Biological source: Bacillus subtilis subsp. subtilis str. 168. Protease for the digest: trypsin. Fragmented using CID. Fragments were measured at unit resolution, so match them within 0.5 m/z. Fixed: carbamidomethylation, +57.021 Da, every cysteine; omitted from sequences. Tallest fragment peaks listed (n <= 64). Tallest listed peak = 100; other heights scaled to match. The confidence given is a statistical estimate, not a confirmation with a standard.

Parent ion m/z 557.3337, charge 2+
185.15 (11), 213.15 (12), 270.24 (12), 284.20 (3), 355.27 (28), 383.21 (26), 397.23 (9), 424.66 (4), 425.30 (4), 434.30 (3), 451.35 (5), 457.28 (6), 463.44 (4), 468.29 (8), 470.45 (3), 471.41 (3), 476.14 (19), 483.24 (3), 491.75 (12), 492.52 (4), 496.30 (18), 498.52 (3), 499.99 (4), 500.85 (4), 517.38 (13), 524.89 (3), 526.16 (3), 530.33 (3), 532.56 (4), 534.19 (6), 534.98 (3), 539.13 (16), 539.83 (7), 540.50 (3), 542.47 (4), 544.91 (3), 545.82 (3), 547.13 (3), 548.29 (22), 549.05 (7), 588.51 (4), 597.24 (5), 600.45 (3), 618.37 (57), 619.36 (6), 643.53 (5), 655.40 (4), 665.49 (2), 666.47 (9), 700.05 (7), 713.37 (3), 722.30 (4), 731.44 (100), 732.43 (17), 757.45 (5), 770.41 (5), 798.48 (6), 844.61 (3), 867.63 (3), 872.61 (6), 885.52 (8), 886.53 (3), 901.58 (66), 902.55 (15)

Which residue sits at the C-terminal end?
Leucine or isoleucine, symbol L/I.

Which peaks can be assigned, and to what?
y4 (517.38); y5 +T (618.37); y6 +I (731.44); y7 +I (844.61); y8 +G (901.58); y9 2+ +V (500.85); b2 +LV (213.15); b3 +G (270.24); b4 +I (383.21); b5 +I (496.30); b8 +TNR (867.63); y6-H2O (713.37); a2 (185.15); a4 (355.27); b9 2+ or y9-H2O 2+ (491.75); parent-H2O 2+ (548.29); y5 isotope (619.36); y6 isotope (732.43); y8 isotope (902.55)

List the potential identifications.
LVGIITNRDL, probability 99%